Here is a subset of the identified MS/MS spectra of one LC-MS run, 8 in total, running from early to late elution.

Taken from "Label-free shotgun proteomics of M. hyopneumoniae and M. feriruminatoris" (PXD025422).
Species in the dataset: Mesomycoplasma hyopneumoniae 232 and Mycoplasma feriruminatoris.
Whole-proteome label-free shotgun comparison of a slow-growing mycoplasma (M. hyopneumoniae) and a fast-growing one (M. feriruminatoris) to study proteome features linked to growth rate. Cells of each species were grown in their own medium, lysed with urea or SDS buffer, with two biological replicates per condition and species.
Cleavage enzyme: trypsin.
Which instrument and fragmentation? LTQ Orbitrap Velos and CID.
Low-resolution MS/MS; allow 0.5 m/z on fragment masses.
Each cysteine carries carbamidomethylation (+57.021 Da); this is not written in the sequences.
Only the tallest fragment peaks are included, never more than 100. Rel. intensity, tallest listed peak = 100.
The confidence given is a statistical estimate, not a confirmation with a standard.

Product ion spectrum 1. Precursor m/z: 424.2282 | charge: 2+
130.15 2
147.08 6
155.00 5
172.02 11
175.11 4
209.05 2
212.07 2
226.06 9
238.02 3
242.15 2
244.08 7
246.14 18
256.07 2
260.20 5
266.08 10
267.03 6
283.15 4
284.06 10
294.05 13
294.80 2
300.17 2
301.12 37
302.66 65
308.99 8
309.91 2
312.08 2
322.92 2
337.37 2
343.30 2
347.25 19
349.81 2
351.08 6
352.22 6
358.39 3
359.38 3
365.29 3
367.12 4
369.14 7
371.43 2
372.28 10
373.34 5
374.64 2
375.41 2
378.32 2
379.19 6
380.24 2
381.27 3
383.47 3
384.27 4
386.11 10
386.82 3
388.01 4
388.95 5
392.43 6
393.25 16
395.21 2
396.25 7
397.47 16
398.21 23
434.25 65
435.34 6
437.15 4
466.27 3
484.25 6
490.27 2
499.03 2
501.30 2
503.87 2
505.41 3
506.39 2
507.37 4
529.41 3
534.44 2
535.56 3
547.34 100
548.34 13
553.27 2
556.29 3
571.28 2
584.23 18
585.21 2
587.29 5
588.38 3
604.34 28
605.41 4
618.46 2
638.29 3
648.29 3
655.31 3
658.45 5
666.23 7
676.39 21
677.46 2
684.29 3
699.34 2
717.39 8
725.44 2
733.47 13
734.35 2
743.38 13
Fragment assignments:
147.08 → y1 +K
260.20 → y2 +I
347.25 → y3 +S
434.25 → y4 +S
547.34 → y5 +I
676.39 → y6 +E
733.47 → y7 +G
172.02 → b2 +NG
301.12 → b3 +E
501.30 → b5 +IS
155.00 → b2-17
283.15 → b3-18
284.06 → b3-17
396.25 → b4-18
484.25 → b5-17
684.29 → b7-17
435.34 → y4 isotope
548.34 → y5 isotope
677.46 → y6 isotope
734.35 → y7 isotope
Shortlist: {"NGEISSIK": "99%"}
Modified residues: none | Monoisotopic mass: 846.4447 Da | Explained intensity: 42% | Protein match: Phosphoglycerate kinase (pgk, Q7WZ28) | Observed mass: 846.442 Da | Order not shown by the fragments: none

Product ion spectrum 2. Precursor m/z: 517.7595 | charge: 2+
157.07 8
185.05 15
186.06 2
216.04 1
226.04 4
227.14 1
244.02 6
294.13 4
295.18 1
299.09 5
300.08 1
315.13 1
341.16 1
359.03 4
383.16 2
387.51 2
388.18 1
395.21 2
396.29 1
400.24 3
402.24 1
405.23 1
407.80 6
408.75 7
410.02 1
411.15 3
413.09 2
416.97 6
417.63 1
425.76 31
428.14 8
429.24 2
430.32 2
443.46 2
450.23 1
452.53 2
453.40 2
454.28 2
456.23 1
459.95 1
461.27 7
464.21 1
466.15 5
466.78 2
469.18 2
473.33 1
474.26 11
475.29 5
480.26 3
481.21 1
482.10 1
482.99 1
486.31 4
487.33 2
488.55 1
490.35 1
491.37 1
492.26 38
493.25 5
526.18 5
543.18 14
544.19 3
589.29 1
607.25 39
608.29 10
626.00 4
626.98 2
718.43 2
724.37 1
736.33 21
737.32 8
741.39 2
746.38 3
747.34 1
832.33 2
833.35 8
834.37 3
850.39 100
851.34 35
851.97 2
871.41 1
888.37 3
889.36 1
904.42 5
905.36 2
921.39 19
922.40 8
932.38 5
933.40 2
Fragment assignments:
294.13 → y2 +FK
395.21 → y3 +T
492.26 → y4 +P
607.25 → y5 +D
736.33 → y6 +E
850.39 → y7 +N
425.76 → y7^2+
921.39 → y8 +A
461.27 → y8^2+
185.05 → b2 +LA
299.09 → b3 +N
428.14 → b4 +E
543.18 → b5 +D
888.37 → b8 +PTF
474.26 → y4-18
833.35 → y7-17
904.42 → y8-17
411.15 → b4-17
526.18 → b5-17
157.07 → a2
400.24 → a4
429.24 → b4 isotope
493.25 → y4 isotope
544.19 → b5 isotope
608.29 → y5 isotope
737.32 → y6 isotope
834.37 → y7-17 isotope
851.34 → y7 isotope
889.36 → b8 isotope
905.36 → y8-17 isotope
922.40 → y8 isotope
Shortlist: {"LANEDPTFK": "99%"}
Modified residues: none | Monoisotopic mass: 1033.5080 Da | Explained intensity: 77% | Protein match: Elongation factor G (fusA, Q601W8) | Observed mass: 1033.504 Da | Order not shown by the fragments: none

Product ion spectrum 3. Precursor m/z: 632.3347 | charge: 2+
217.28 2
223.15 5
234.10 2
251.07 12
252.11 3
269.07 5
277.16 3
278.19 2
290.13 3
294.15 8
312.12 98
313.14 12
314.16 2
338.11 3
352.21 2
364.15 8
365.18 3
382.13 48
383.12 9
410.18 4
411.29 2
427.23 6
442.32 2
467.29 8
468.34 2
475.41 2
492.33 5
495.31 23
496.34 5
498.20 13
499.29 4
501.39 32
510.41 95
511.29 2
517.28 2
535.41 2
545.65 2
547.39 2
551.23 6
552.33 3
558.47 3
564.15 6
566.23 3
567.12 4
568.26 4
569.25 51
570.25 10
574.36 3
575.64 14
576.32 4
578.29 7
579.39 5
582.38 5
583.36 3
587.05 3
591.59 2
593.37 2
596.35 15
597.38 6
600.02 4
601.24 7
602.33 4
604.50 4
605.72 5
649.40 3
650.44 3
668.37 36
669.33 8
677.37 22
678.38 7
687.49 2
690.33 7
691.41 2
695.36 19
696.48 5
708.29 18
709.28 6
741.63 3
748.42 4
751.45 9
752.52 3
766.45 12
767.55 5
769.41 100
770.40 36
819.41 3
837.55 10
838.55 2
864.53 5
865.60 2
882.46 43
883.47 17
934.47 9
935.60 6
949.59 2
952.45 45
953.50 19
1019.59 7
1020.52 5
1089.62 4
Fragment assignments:
312.12 → y2 +HR
427.23 → y3 +D
498.20 → y4 +A
569.25 → y5 +A
668.37 → y6 +V
769.41 → y7 +T
882.46 → y8 +L
1019.59 → y9 +H
510.41 → y9^2+
575.64 → y10^2+ +M
382.13 → b3 +IMH
495.31 → b4 +L
596.35 → b5 +T
695.36 → b6 +V
766.45 → b7 +A
837.55 → b8 +A
952.45 → b9 +D
1089.62 → b10 +H
294.15 → y2-18
551.23 → y5-18
751.45 → y7-18
864.53 → y8-18
501.39 → y9-18^2+
364.15 → b3-18
578.29 → b5-18
677.37 → b6-18
748.42 → b7-18
819.41 → b8-18
934.47 → b9-18
467.29 → a4
383.12 → b3 isotope
496.34 → b4 isotope
499.29 → y4 isotope
570.25 → y5 isotope
597.38 → b5 isotope
669.33 → y6 isotope
678.38 → b6-18 isotope
696.48 → b6 isotope
752.52 → y7-18 isotope
767.55 → b7 isotope
770.40 → y7 isotope
838.55 → b8 isotope
865.60 → y8-18 isotope
883.47 → y8 isotope
935.60 → b9-18 isotope
953.50 → b9 isotope
1020.52 → y9 isotope
Shortlist: {"IMHLTVAADHR": "99%"}
Modified residues: none | Monoisotopic mass: 1262.6554 Da | Explained intensity: 81% | Protein match: Dihydrolipoamide acetyltransferase (aceF, Q600F2) | Observed mass: 1262.655 Da | Order not shown by the fragments: none

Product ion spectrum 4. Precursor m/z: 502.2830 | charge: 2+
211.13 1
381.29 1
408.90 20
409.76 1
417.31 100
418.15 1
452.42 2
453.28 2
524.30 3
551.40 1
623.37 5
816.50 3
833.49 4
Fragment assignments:
453.28 → y3 +YDR
524.30 → y4 +A
623.37 → y5 +V
833.49 → y7 +PI
417.31 → y7^2+
381.29 → b4
551.40 → b6 +VA
816.50 → y7-17
Shortlist: {"GIPIVAYDR": "99%"}
Modified residues: none | Monoisotopic mass: 1002.5498 Da | Explained intensity: 83% | Protein match: 46 kDa surface antigen (p46, P0C0J7) | Observed mass: 1002.551 Da | Order not shown by the fragments: G1-I2, P3-I4, Y7-R9

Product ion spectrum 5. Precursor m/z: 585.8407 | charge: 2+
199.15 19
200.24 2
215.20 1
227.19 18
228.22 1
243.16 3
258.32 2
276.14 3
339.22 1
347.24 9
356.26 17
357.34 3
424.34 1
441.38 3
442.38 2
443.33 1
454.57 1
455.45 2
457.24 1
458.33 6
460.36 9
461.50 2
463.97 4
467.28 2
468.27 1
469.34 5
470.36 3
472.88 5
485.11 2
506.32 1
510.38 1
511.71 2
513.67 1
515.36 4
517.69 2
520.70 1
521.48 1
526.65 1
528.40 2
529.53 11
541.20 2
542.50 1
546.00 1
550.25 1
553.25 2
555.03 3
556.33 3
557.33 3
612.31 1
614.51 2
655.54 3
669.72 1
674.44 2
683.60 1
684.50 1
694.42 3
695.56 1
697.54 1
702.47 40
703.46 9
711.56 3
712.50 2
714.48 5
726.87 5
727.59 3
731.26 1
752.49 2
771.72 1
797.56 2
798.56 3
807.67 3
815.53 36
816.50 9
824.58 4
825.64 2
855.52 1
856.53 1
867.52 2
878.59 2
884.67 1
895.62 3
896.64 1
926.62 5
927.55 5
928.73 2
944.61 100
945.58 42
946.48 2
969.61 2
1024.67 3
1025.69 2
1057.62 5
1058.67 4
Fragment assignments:
276.14 → y2 +EK
347.24 → y3 +A
460.36 → y4 +L
702.47 → y6 +NQ
815.53 → y7 +L
944.61 → y8 +E
472.88 → y8^2+
1057.62 → y9 +I
529.53 → y9^2+
227.19 → b2 +II
356.26 → b3 +E
469.34 → b4 +L
711.56 → b6 +NQ
824.58 → b7 +L
895.62 → b8 +A
1024.67 → b9 +E
798.56 → y7-17
926.62 → y8-18
694.42 → b6-17
199.15 → a2
441.38 → a4
357.34 → b3 isotope
461.50 → y4 isotope
695.56 → b6-17 isotope
703.46 → y6 isotope
816.50 → y7 isotope
825.64 → b7 isotope
896.64 → b8 isotope
945.58 → y8 isotope
1025.69 → b9 isotope
1058.67 → y9 isotope
Shortlist: {"IIELNQLAEK": "99%"}
Modified residues: none | Monoisotopic mass: 1169.6656 Da | Explained intensity: 75% | Protein match: Glycine cleavage system H protein (mhp325, Q600X8) | Observed mass: 1169.667 Da | Order not shown by the fragments: N5-Q6

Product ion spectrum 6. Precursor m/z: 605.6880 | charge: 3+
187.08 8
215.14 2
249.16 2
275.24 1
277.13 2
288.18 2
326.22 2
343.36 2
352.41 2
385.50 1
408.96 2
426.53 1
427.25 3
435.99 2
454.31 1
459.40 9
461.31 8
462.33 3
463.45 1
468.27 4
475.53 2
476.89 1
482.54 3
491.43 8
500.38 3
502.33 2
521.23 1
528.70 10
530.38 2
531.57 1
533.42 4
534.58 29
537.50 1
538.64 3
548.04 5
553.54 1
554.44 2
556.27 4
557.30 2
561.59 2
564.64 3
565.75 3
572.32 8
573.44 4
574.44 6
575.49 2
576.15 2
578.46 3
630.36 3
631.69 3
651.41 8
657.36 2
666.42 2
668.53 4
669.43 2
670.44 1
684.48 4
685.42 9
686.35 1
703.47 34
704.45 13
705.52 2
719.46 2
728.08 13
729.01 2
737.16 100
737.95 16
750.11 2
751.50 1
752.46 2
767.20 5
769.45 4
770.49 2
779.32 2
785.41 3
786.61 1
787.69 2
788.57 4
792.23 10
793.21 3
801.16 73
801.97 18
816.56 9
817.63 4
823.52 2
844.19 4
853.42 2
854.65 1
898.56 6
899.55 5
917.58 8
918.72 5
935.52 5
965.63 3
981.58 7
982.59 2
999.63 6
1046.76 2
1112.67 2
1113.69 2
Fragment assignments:
461.31 → y4
703.47 → y6 +IE
816.56 → y7 +I
917.58 → y8 +T
574.44 → y10^2+ +TE
737.16 → y13^2+ +PLD
801.16 → y14^2+ +K
534.58 → y14^3+
215.14 → b2 +TI
668.53 → b6
769.45 → b7 +T
898.56 → b8 +E
999.63 → b9 +T
500.38 → b9^2+
685.42 → y6-18
728.08 → y13-18^2+
792.23 → y14-18^2+
326.22 → b3-17
651.41 → b6-17
752.46 → b7-17
981.58 → b9-18
187.08 → a2
459.40 → y8^2+ or y12^3+
528.70 → y14-18^3+ or y14-17^3+
572.32 → y5-18 or y15^3+
462.33 → y4 isotope
669.43 → b6 isotope
686.35 → y6-18 isotope
704.45 → y6 isotope
770.49 → b7 isotope
817.63 → y7 isotope
918.72 → y8 isotope
Shortlist: {"TIKPLDTETIIESVKK": "99%"}
Modified residues: none | Monoisotopic mass: 1814.0401 Da | Explained intensity: 68% | Protein match: Pyruvate dehydrogenase (Lipoamide) e1-beta chain (pdhB, Q601D8) | Observed mass: 1814.042 Da | Order not shown by the fragments: T1-I2, P4-D6, I11-E12, S13-K16

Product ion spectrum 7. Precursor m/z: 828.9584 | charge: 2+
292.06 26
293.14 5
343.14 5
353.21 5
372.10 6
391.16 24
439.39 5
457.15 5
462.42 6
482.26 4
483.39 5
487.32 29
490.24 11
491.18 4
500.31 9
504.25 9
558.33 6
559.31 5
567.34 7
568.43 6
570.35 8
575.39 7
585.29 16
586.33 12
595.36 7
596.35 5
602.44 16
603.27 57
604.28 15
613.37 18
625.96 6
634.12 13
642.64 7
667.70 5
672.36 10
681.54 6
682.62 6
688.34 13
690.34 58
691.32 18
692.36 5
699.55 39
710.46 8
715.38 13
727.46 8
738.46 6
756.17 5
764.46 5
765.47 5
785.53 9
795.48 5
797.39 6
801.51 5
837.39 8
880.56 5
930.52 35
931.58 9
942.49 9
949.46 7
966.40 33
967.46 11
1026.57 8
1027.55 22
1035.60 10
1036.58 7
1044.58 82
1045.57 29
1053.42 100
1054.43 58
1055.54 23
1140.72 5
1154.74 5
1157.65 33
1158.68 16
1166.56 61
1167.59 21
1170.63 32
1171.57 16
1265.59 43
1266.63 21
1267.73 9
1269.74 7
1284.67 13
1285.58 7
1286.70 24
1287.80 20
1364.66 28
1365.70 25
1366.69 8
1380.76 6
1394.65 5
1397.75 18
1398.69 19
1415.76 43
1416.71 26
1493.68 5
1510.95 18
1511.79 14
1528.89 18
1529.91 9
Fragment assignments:
487.32 → y4
602.44 → y5 +D
715.38 → y6 +L
930.52 → y8 +TN
1044.58 → y9 +N
1157.65 → y10 +I
1286.70 → y11 +E
1415.76 → y12 +E
1528.89 → y13 +I
500.31 → b4
613.37 → b5 +I
727.46 → b6 +N
942.49 → b8 +TN
1170.63 → b10 +LD
1284.67 → b11 +N
1397.75 → b12 +L
1026.57 → y9-18
1140.72 → y10-17
1269.74 → y11-17
1398.69 → y12-17
353.21 → b3-18
482.26 → b4-18
483.39 → b4-17
595.36 → b5-18
710.46 → b6-17
1380.76 → b12-17
343.14 → a3
585.29 → y5-17 or a5
699.55 → b12^2+ or y12-18^2+
1027.55 → y9-17 or a9
931.58 → y8 isotope
1045.57 → y9 isotope
1158.68 → y10 isotope
1171.57 → b10 isotope
1285.58 → b11 isotope
1287.80 → y11 isotope
1416.71 → y12 isotope
1529.91 → y13 isotope
Shortlist: {"KIEEINTNLDNLIK": "99%"}
Modified residues: none | Monoisotopic mass: 1655.9094 Da | Explained intensity: 42% | Protein match: Surface lipoprotein (p65, Q5ZZN0) | Observed mass: 1655.902 Da | Order not shown by the fragments: T7-N8, I13-K14

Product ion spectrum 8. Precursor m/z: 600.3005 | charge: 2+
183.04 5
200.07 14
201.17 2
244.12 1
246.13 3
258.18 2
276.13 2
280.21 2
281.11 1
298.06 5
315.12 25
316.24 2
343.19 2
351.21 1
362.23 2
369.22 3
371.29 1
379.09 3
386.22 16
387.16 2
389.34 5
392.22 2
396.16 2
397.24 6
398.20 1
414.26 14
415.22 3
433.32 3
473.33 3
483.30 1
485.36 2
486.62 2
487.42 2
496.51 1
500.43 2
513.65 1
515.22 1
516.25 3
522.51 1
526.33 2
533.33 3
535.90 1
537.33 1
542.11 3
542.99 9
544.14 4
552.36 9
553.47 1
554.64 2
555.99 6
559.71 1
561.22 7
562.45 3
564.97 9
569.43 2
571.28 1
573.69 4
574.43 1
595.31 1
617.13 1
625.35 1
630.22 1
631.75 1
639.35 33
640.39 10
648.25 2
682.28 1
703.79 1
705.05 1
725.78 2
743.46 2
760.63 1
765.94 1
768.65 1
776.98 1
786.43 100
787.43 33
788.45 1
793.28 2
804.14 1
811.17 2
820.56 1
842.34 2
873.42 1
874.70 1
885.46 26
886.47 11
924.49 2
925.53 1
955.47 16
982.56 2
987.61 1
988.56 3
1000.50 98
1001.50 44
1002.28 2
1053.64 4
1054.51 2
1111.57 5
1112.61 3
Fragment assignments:
276.13 → y2 +EK
389.34 → y3 +L
552.36 → y4 +Y
639.35 → y5 +S
786.43 → y6 +F
885.46 → y7 +V
1000.50 → y8 +D
564.97 → y9^2+ +Q
200.07 → b2 +AQ
315.12 → b3 +D
414.26 → b4 +V
561.22 → b5 +F
924.49 → b8 +SYL
1053.64 → b9 +E
1111.57 → y9-17
183.04 → b2-17
298.06 → b3-17
396.16 → b4-18
397.24 → b4-17
386.22 → a4
533.33 → a5
398.20 → b4-17 isotope
415.22 → b4 isotope
553.47 → y4 isotope
640.39 → y5 isotope
787.43 → y6 isotope
886.47 → y7 isotope
925.53 → b8 isotope
1001.50 → y8 isotope
1054.51 → b9 isotope
1112.61 → y9-17 isotope
Shortlist: {"AQDVFSYLEK": "99%"}
Modified residues: none | Monoisotopic mass: 1198.5870 Da | Explained intensity: 77% | Protein match: Ribosome releasing factor (frr, Q600A5) | Observed mass: 1198.586 Da | Order not shown by the fragments: none